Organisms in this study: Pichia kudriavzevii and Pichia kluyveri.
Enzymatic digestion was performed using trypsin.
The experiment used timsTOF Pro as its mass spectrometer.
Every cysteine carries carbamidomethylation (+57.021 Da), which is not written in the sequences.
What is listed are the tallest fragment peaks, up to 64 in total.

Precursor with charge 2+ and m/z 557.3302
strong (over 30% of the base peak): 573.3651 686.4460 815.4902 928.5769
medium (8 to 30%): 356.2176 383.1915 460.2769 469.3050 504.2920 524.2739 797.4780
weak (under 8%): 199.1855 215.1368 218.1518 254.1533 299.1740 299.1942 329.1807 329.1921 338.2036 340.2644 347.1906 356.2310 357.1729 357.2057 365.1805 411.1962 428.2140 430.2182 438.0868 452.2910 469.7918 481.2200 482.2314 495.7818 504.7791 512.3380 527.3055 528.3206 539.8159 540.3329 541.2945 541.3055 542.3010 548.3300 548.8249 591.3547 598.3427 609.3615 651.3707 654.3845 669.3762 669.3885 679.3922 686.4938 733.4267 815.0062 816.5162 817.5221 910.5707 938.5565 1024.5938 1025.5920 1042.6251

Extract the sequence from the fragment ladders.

Precursor m/z = 557.3302, charge = 2+, neutral mass = 1112.646 Da.

y ladder as read from the C-terminus, with water plus a proton (19.018) as the base:
y2 218.1518: +199.1340 = a gap (could be A + K, in either order)
y3 347.1906: +129.0388 = E
y4 460.2769: +113.0863 = L/I
y5 573.3651: +113.0882 = L/I
y6 686.4460: +113.0809 = L/I
y7 815.4902: +129.0442 = E
y8 928.5769: +113.0867 = L/I
y9 1042.6251: +114.0482 = N
MH+ minus the last y ion: 71.03 = A

Starting from a proton (1.007), the b series reads from the N-terminus:
b ion 299.1740: +298.1667 = an open gap
b ion 428.2140: +129.0400 = E
b ion 541.2945: +113.0805 = L/I
b ion 654.3845: +113.0900 = L/I

Putting the steps together: ANLELLLE(199.1340 Da). This is not a full sequence. Read L as L or I.

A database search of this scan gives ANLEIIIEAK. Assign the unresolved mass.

199.1340: AK, 199.132 by calculation
The whole peptide comes to 1112.644 Da, against 1112.646 measured.

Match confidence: 99%
Fragment assignments:
m/z 218.1518: y2
m/z 347.1906: y3
m/z 460.2769: y4
m/z 573.3651: y5
m/z 686.4460: y6
m/z 815.4902: y7
m/z 928.5769: y8
m/z 1042.6251: y9
m/z 299.1740: b3
m/z 428.2140: b4
m/z 541.2945: b5
m/z 654.3845: b6
m/z 329.1807: y3-H2O
m/z 797.4780: y7-H2O
m/z 910.5707: y8-H2O
m/z 1024.5938: y9-H2O
m/z 1025.5920: y9-NH3
m/z 524.2739: b5-NH3
m/z 548.3300: parent-H2O++
m/z 548.8249: parent-NH3++
m/z 356.2176: LEI internal
m/z 469.3050: LEII internal